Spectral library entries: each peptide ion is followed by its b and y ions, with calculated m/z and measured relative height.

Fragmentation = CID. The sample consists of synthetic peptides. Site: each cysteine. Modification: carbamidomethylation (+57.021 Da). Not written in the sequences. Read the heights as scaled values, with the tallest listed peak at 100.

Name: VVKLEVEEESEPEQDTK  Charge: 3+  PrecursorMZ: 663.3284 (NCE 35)
199.1441 2 b_2
246.1266 1 y_4^2
248.1605 5 y_2
285.1865 1 b_5^2
327.2391 1 b_3
334.7207 1 b_6^2
359.1743 22 y_6^2
363.1874 3 y_3
399.2420 1 b_7^2
423.6956 2 y_7^2
440.3231 2 b_4
463.7633 2 b_8^2
467.2116 3 y_8^2
491.2460 3 y_4
528.2846 12 b_9^2
531.7329 2 y_9^2
569.3657 6 b_5
571.8006 11 b_10^2
596.2542 3 y_10^2
620.2886 2 y_5
636.3219 71 b_11^2
668.4341 5 b_6
684.8483 1 b_12^2
710.3098 3 y_12^2
717.3414 100 y_6
749.3696 3 b_13^2
774.8310 1 y_13^2
797.4767 6 b_7
846.3840 10 y_7
870.9124 9 b_15^2
926.5193 5 b_8
933.4160 13 y_8
944.9548 1 y_16^2
1055.5619 8 b_9
1062.4586 2 y_9
1142.5940 3 b_10
1191.5012 1 y_10
1271.6366 12 b_11
1320.5437 1 y_11
1497.7319 1 b_13

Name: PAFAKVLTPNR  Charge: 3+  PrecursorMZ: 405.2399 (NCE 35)
169.0972 30 b_2
175.1190 3 y_1
193.6110 8 y_3^2
244.1348 4 y_4^2
258.1525 4 b_5^2
289.1619 3 y_2
300.6768 2 y_5^2
307.6867 19 b_6^2
316.1656 10 b_3
350.2110 36 y_6^2
364.2287 22 b_7^2
386.2146 99 y_3
387.2027 37 b_4
414.2585 12 y_7^2
414.7525 12 b_8^2
449.7771 12 y_8^2
463.2789 1 b_9^2
487.2623 62 y_4
515.2977 23 b_5
520.3004 1 b_10^2
523.3113 88 y_9^2
558.8298 100 y_10^2
600.3464 42 y_5
614.3661 8 b_6
699.4148 13 y_6
727.4501 2 b_7
827.5098 1 y_7
828.4978 2 b_8
898.5469 1 y_8
1045.6152 1 y_9

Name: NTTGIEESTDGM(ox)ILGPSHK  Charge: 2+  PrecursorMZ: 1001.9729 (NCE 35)
284.1717 1 y_2
371.2037 1 y_3
374.1670 3 b_4
468.2565 21 y_4
478.2551 1 y_9^2
487.2511 8 b_5
525.2780 61 y_5
586.2924 1 y_11^2
616.2937 5 b_6
638.3621 32 y_6
745.3363 6 b_7
751.4461 19 y_7
815.3931 15 y_15^2
832.3683 4 b_8
843.9038 24 y_16^2
898.4815 15 y_8
933.4160 2 b_9
955.5030 100 y_9
1048.4429 35 b_10
1070.5299 16 y_10
1171.5776 29 y_11
1252.4998 5 b_12
1258.6096 54 y_12
1365.5839 10 b_13
1387.6522 34 y_13
1478.6680 18 b_14
1516.6948 36 y_14
1535.6893 12 b_15
1632.7422 1 b_16
1719.7742 2 b_17
1787.8480 4 y_17
1856.8331 3 b_18

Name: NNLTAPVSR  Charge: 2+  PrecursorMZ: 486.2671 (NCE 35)
175.1190 1 y_1
229.0931 32 b_2
262.1510 2 y_2
265.1583 1 y_5^2
342.1772 57 b_3
361.2194 1 y_3
372.2242 1 y_7^2
429.2456 2 y_8^2
443.2249 19 b_4
458.2722 41 y_4
514.2620 6 b_5
529.3093 44 y_5
611.3148 1 b_6
630.3569 100 y_6
710.3832 1 b_7
743.4410 37 y_7
797.4152 1 b_8
857.4839 1 y_8

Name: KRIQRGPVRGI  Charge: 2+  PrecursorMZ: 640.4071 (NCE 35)
271.1765 3 y_5^2
285.2033 20 b_2
345.2245 2 y_3
370.2379 6 b_6^2
398.2874 8 b_3
441.7670 8 y_8^2
444.2929 4 y_4
498.3091 23 y_9^2
526.3460 50 b_4
541.3456 18 y_5
546.3491 99 b_9^2
576.3596 75 y_10^2
598.3671 100 y_6
682.4471 27 b_5
739.4686 7 b_6
754.4683 22 y_7
882.5268 9 y_8
935.5897 7 b_8
995.6109 30 y_9

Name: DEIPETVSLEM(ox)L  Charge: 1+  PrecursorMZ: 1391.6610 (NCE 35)
408.1799 1 y_3
455.2137 1 b_4
521.2640 1 y_4
584.2562 1 b_5
608.2960 9 y_5
685.3039 1 b_6
707.3644 4 y_6
784.3723 15 b_7
808.4121 7 y_7
871.4044 8 b_8
937.4547 1 y_8
984.4884 14 b_9
1034.5074 100 y_9
1113.5310 32 b_10
1147.5916 14 y_10
1260.5664 31 b_11
1276.6342 7 y_11